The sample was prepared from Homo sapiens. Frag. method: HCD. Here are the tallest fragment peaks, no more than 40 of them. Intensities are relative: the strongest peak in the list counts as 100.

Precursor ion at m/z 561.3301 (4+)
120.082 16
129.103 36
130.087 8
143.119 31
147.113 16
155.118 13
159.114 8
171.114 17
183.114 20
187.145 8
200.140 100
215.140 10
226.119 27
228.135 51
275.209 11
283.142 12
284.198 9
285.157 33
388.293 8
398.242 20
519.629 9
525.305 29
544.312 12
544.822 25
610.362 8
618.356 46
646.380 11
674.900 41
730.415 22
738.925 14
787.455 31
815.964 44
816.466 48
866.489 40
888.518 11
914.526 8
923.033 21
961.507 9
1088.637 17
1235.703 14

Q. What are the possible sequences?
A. NLGILTGPQLFSLNKEELKK [very strong, 99%]

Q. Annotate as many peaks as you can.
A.
Imm-F: 120.082
y1-H2O: 129.103
y1-NH3: 130.087
internal-LG-CO: 143.119
y1: 147.113
internal-LG: 171.114
internal-LT-CO: 187.145
a2: 200.140
internal-LT: 215.140
internal-PQ: 226.119
b2: 228.135
y2: 275.209
internal-GPQ: 283.142
internal-LGI: 284.198
b3: 285.157
y3: 388.293
b4: 398.242
y13 3+: 525.305
y14 3+: 544.312
y9 2+: 544.822
y10 2+: 618.356
y5: 646.380
y11 2+: 674.900
y12-NH3 2+: 730.415
y12 2+: 738.925
y13 2+: 787.455
y14 2+: 815.964
y14 2+ isotope: 816.466
y15 2+: 866.489
y7: 888.518
y16-NH3 2+: 914.526
y16 2+: 923.033
y9: 1088.637
y10: 1235.703

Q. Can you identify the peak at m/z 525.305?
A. The peak at m/z 525.305 is the ion y13 3+, which here means the last 13 residues (PQLFSLNKEELKK), charge 3+.

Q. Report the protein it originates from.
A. Epidermal growth factor receptor kinase substrate 8-like protein 2 (EPS8L2, Q9H6S3), residues 649 to 668.

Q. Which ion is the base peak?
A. Ion a2 is the peak at m/z 200.140: the first 2 residues (NL), charge 1+, minus CO.